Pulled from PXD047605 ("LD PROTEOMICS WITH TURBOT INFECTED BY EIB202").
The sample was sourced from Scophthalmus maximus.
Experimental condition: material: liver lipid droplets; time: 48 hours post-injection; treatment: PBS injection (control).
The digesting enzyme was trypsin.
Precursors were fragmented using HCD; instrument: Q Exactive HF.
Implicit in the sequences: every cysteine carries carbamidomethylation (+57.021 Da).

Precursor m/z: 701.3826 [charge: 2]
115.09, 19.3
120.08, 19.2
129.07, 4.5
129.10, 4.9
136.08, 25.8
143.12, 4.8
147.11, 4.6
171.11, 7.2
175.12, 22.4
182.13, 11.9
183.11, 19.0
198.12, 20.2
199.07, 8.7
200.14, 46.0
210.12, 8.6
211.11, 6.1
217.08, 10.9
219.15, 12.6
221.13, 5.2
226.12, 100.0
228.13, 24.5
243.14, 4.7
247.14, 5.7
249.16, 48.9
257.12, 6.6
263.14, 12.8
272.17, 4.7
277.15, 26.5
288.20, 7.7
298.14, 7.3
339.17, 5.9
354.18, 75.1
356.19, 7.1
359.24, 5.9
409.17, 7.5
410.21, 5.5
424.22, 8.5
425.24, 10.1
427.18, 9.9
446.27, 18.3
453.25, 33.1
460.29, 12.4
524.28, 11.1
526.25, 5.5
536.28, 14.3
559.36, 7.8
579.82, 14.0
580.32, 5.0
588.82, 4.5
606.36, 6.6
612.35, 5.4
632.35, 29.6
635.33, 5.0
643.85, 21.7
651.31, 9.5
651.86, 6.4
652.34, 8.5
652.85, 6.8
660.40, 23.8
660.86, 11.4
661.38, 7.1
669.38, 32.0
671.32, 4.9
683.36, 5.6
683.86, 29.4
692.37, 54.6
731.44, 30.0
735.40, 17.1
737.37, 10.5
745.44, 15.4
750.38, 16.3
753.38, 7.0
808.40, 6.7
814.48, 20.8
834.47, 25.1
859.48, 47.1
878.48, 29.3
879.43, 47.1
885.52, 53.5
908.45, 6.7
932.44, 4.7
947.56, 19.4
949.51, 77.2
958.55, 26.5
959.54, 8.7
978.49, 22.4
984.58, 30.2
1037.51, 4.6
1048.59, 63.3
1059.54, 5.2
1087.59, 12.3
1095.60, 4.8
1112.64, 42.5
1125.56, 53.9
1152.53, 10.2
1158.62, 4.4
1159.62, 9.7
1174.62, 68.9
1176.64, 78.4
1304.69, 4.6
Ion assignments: {"175.12": "y1", "200.14": "a2", "210.12": "b2-H2O", "211.11": "b2-NH3", "228.13": "b2", "288.20": "y2", "298.14": "b3-NH3", "427.18": "b4-NH3", "446.27": "y4", "526.25": "b5-NH3", "632.35": "y5", "692.37": "precursor-H2O^2", "745.44": "y6", "753.38": "b7-NH3", "859.48": "y7", "958.55": "y8", "1087.59": "y9", "1174.62": "y10"}
Possible identities:
1. QVSEVNLWGTIR (confidence 90%)
Chemical formula: C62H100N18O19; Explained intensity: 22%; Bond coverage: 9 of 11; Neutral mass: 1400.751 Da; Order not fixed by the main ion series: Q1-V2, G9-T10